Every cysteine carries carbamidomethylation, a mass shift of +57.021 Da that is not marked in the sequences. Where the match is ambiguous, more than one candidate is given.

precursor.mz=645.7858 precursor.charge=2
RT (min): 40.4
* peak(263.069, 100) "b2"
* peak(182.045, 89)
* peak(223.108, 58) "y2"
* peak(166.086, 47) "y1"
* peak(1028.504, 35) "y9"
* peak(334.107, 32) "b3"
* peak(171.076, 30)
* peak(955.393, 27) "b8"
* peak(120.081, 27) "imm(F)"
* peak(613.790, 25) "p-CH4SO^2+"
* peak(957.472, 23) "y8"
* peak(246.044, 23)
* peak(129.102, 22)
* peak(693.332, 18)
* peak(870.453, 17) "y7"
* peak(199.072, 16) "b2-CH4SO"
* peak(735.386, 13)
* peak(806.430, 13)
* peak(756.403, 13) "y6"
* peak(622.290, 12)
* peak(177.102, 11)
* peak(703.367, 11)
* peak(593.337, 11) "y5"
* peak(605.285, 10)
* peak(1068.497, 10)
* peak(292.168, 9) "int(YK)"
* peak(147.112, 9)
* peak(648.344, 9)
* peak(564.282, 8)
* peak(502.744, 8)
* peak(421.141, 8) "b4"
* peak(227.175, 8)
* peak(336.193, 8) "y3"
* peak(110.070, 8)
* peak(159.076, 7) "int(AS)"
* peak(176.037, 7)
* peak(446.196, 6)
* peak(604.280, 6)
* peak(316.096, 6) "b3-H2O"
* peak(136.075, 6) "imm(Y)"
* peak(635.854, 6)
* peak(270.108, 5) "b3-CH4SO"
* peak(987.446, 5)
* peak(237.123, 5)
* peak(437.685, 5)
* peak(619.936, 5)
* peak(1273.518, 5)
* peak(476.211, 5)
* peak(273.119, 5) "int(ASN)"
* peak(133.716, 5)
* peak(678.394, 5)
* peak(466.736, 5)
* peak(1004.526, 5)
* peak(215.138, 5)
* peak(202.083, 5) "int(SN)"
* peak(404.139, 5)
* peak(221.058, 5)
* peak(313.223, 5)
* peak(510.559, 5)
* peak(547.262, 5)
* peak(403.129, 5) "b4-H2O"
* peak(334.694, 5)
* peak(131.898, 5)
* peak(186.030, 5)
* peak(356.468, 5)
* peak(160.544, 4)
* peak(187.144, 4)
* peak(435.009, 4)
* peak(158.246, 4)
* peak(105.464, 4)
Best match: DM[Oxidation]ASNYKELGF (prob. 99%)
Modified residues: oxidation on M2
Error: -2.1 ppm
Share of listed intensity explained: 52%
Cleavages seen: 8 of 10
Protein's organism: Homo sapiens
Neutral mass: 1289.557 Da
Order not fixed by the main ion series: D1-M2, K7-E8

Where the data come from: The sample under study is from Homo sapiens. Method used for fragmentation: HCD.